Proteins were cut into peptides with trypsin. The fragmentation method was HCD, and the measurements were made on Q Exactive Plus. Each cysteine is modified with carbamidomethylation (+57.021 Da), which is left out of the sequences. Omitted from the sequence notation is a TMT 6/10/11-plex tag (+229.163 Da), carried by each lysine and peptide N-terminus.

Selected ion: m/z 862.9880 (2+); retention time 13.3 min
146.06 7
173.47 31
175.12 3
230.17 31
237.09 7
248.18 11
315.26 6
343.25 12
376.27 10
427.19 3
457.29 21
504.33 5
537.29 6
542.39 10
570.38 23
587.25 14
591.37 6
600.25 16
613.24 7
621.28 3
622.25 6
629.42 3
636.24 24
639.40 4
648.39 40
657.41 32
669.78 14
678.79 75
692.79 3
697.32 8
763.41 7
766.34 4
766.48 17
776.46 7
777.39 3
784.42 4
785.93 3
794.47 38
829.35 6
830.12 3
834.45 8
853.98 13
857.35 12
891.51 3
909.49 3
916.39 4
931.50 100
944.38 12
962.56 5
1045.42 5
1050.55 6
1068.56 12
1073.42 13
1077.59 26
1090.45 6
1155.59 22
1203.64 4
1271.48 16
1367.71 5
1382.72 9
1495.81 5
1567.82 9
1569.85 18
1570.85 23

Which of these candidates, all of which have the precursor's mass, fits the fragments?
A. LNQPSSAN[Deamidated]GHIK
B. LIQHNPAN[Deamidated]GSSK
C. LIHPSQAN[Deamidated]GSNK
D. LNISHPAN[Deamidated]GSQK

D: LNISHPAN[Deamidated]GSQK.

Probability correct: 99%
Fragment assignments:
376.27 y1
504.33 y2
591.37 y3
648.39 y4
763.41 y5
834.45 y6
931.50 y7
1068.56 y8
1155.59 y9
1382.72 y11
343.25 b1
457.29 b2
570.38 b3
657.41 b4
794.47 b5
962.56 b7
1077.59 b8
1050.55 y8-H2O
639.40 b4-H2O
776.46 b5-H2O
1203.64 b10-H2O
315.26 a1
542.39 a3
629.42 a4
766.48 a5
853.98 precursor-H2O^2
230.17 intact tag